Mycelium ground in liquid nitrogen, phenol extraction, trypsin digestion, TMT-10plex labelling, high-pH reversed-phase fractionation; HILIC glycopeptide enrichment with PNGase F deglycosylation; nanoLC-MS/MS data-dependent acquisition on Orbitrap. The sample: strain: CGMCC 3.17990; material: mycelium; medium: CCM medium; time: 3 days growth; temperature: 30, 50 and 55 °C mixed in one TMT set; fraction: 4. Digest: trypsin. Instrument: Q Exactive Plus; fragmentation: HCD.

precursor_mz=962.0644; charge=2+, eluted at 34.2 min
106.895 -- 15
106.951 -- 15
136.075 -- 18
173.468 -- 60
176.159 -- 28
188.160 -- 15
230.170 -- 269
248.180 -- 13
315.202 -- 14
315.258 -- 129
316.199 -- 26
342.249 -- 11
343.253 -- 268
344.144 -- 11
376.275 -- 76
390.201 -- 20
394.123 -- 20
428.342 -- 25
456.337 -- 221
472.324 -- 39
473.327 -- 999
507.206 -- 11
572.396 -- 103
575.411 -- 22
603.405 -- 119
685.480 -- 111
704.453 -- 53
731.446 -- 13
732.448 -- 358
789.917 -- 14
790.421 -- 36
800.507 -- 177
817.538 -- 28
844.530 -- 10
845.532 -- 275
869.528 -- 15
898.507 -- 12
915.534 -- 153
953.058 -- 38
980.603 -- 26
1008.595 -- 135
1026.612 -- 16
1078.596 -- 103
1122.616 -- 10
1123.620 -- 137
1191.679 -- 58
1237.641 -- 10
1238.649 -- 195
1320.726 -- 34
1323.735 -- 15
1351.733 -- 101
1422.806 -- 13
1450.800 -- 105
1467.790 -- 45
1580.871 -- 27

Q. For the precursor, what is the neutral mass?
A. 1922.114 Da = 2 × (m/z − 1.00728).

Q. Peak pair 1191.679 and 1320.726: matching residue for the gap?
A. Observed 129.047, residue mass 129.043, matched to glutamate (E).

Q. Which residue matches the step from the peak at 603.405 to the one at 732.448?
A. The difference is 129.043, which corresponds to glutamate (E), residue mass 129.043.

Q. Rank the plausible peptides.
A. {"[+229.1629]-IIFELYN[+0.9840]DIVPK[+229.1629]": "almost certain"}

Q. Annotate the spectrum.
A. 136.08 -> Imm-Y, 230.17 -> intact tag, 315.26 -> a1, 343.25 -> b1, 344.14 -> internal-N[+0.9840]DI, 376.28 -> y1, 390.20 -> internal-IFE, 394.12 -> internal-YN[+0.9840]D, 428.34 -> a2, 456.34 -> b2, 473.33 -> y2, 507.21 -> internal-LYN[+0.9840]D, 572.40 -> y3, 575.41 -> a3, 603.41 -> b3, 685.48 -> y4, 704.45 -> a4, 732.45 -> b4, 800.51 -> y5, 817.54 -> a5, 845.53 -> b5, 898.51 -> y6-NH3, 915.53 -> y6, 953.06 -> precursor-H2O^2, 980.60 -> a6, 1008.60 -> b6, 1078.60 -> y7, 1123.62 -> b7, 1191.68 -> y8, 1238.65 -> b8, 1320.73 -> y9, 1323.74 -> a9, 1351.73 -> b9, 1422.81 -> a10, 1450.80 -> b10, 1467.79 -> y10, 1580.87 -> y11

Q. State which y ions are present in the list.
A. y1, y2, y3, y4, y5, y6, y7, y8, y9, y10 and y11.

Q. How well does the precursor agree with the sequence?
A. The calculated m/z equals 962.0658; accordingly, the error equals -1.5 ppm.

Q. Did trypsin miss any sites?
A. None.

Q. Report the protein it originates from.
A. peptidylprolyl isomerase (CTHT_0046150, G0S9J9, Chaetomium thermophilum), residues 34 to 45.